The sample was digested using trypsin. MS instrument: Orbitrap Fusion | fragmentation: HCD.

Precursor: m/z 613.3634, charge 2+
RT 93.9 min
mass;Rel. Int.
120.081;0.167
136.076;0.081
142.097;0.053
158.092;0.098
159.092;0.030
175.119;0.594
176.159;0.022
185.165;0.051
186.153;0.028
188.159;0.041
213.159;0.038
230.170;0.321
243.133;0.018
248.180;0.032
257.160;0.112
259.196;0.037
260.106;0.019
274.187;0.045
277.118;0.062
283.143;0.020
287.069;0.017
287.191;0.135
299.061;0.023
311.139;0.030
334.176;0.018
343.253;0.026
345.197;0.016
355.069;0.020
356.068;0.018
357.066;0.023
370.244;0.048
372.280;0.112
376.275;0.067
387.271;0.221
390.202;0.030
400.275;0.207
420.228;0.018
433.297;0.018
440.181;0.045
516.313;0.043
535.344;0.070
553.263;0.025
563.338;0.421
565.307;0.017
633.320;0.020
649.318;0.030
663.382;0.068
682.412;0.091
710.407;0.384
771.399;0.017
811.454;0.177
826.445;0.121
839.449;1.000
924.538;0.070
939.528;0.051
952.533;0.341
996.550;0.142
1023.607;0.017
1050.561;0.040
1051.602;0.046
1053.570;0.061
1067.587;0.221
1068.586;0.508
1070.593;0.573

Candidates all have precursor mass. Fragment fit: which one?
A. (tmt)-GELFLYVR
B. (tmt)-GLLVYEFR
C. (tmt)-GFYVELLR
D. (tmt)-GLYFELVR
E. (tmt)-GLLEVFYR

Choice D, (tmt)-GLYFELVR. b and y ions matched to peaks: 6 for A, 6 for B, 4 for C, 14 for D and 6 for E.

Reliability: 0.99
Peak annotations:
839.449 → b5
175.119 → y1
563.338 → b3
710.407 → b4
952.533 → b6
230.170 → intact tag
387.271 → y3
400.275 → b2
811.454 → a5
120.081 → imm F
287.191 → b1
826.445 → y6
257.160 → y2-NH3
372.280 → a2
158.092 → y1-NH3
682.412 → a4
136.076 → imm Y
535.344 → a3
924.538 → a6
663.382 → y5
277.118 → int(FE)
185.165 → int(LV-CO)
939.528 → y7
370.244 → y3-NH3
1051.602 → b7
274.187 → y2
440.181 → int(YFE)
516.313 → y4
213.159 → int(LV)
259.196 → a1
390.202 → int(FEL)
311.139 → int(YF)
553.263 → int(LYFE)
283.143 → int(YF-CO)
243.133 → int(EL)
1023.607 → a7